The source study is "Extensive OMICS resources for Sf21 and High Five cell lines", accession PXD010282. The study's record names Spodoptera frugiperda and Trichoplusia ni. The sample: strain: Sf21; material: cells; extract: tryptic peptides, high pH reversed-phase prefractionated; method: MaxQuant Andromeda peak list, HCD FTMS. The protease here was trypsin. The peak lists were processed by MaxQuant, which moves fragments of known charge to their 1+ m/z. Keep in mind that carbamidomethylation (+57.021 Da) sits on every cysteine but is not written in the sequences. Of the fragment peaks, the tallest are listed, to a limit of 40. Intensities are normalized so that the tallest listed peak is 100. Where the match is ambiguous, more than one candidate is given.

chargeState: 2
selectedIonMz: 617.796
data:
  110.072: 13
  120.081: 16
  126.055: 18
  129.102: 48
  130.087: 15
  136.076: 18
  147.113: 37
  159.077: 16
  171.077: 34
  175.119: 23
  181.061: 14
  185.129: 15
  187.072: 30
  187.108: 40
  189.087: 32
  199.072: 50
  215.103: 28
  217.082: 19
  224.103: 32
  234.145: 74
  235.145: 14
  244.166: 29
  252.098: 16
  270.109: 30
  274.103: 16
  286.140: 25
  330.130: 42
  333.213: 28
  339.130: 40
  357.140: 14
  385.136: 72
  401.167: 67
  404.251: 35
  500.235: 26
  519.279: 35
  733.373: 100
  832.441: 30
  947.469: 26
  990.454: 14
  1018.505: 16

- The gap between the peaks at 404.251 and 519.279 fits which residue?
  Taking the difference yields 115.028, in agreement with aspartate (D), residue mass 115.027.

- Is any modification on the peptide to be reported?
  None.

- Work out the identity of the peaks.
  147.113: y1 +K | 234.145: y2 +S | 333.213: y3 +V | 404.251: y4 +A | 519.279: y5 +D | 733.373: y7 +DV | 832.441: y8 +V | 947.469: y9 +D | 1018.505: y10 +A | 217.082: b2 +ES | 129.102: y1-H2O | 130.087: y1-NH3 | 199.072: b2-H2O | 270.109: b3-H2O | 385.136: b4-H2O | 189.087: a2 | 159.077: int SA | 187.072: int AD | 187.108: int VS | 215.103: int DV | 274.103: int SAD | 286.140: int ADV | 330.130: int DVD | 401.167: int ADVD

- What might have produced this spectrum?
  * ESADVDVDAVSK: near certain, 99%